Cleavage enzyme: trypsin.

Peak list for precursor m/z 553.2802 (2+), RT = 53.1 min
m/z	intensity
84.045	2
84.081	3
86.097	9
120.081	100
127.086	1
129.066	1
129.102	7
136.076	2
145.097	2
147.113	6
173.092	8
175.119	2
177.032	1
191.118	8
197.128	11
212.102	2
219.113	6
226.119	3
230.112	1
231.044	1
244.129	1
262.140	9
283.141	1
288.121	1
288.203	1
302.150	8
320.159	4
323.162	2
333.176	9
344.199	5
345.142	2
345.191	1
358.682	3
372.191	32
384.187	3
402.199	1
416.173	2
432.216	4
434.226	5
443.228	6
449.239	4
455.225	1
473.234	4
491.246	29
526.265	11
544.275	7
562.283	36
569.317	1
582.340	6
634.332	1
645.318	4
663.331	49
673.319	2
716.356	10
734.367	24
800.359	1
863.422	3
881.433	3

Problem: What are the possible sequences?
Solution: (pyro)-QIFATAGTADK, secure, 99%

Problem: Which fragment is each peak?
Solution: 84.05 -> a1 | 84.08 -> imm K-NH3 | 86.10 -> imm L/I | 120.08 -> imm F | 129.07 -> int. AG | 129.10 -> y1-H2O | 145.10 -> int. AT-CO | 147.11 -> y1 | 173.09 -> int. AT | 191.12 -> int. FA-CO | 197.13 -> a2 | 212.10 -> int. TAG-H2O | 219.11 -> int. FA | 230.11 -> int. TAG | 244.13 -> y2-H2O | 262.14 -> y2 | 288.12 -> int. TAD | 302.15 -> int. FAT-H2O | 320.16 -> int. FAT | 323.16 -> y7-H2O(2+) | 333.18 -> y3 | 344.20 -> a3 | 345.14 -> int. GTAD | 358.68 -> y8-H2O(2+) | 372.19 -> b3 | 432.22 -> y9-H2O(2+) | 434.23 -> y4 | 443.23 -> b4 | 473.23 -> y5-H2O | 491.25 -> y5 | 526.27 -> b5-H2O | 544.28 -> b5 | 562.28 -> y6 | 645.32 -> y7-H2O | 663.33 -> y7 | 716.36 -> y8-H2O | 734.37 -> y8 | 863.42 -> y9-H2O | 881.43 -> y9